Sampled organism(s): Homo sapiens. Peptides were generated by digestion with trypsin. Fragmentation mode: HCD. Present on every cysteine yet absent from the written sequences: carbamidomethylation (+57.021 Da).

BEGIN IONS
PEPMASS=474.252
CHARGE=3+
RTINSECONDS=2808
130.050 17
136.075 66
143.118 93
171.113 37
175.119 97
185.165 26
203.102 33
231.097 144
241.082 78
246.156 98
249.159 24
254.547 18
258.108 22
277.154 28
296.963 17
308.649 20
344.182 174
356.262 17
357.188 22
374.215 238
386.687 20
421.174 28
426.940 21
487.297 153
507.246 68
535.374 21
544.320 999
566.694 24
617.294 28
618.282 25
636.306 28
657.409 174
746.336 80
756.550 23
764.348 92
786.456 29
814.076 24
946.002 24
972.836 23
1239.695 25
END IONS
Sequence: TELYQELGLQAR
Probability correct: 99%
Runners-up: none in contention
PTMs: none
Theoretical neutral mass: 1419.7358 Da
Matched intensity: 87%
Protein: Magnesium transporter MRS2 homolog, mitochondrial (MRS2, Q9HD23)
Residues: 105-116
Organism: Homo sapiens
Measured neutral mass: 1419.734 Da
Stretches of unproven order: T1-E2
Annotated peaks: 175.119 y1 | 246.156 y2 | 374.215 y3 | 487.297 y4 | 544.320 y5 | 657.409 y6 | 786.456 y7 | 231.097 b2 | 344.182 b3 | 507.246 b4 | 764.348 b6 | 357.188 y3-NH3 | 617.294 b5-H2O | 618.282 b5-NH3 | 746.336 b6-H2O | 203.102 a2 | 143.118 int LG-CO | 171.113 int LG | 249.159 int LY-CO | 258.108 int QE | 277.154 int LY | 421.174 int YQE | 136.075 imm(Y)